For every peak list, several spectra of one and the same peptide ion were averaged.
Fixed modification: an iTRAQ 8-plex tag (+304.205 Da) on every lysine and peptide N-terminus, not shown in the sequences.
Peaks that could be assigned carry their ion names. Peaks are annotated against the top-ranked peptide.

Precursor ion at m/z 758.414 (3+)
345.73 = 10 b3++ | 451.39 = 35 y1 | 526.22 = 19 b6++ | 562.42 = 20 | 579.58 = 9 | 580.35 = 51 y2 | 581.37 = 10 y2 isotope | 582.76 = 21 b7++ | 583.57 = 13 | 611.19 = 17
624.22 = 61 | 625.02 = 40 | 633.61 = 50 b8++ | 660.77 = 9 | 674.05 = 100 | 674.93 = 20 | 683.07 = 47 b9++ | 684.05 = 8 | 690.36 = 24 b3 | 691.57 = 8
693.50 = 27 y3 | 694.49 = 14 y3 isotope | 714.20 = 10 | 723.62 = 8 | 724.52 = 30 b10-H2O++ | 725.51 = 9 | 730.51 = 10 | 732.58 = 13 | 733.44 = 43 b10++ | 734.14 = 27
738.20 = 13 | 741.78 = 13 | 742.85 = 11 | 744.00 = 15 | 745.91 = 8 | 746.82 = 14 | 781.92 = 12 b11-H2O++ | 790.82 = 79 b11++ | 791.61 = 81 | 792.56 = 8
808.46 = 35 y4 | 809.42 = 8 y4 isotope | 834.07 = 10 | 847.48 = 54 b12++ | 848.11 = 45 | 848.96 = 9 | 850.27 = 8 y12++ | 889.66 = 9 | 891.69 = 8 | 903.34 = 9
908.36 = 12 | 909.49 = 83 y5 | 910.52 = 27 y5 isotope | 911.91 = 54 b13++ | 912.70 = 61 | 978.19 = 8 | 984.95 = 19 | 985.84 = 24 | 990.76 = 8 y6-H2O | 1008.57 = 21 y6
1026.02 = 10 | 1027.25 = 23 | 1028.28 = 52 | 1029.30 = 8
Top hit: RNDTMELTVTDIEK (0.99)
Chemical formula: C82[13C]14H165N25[15N]2O33S | Monoisotopic mass: 2272.2194 Da | Matched intensity: 47% | Cleavages seen: 10 of 13

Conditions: This one is from Arabidopsis thaliana. Note that fragmentation was by CID. The fragment scans are low resolution (about ±0.5 m/z).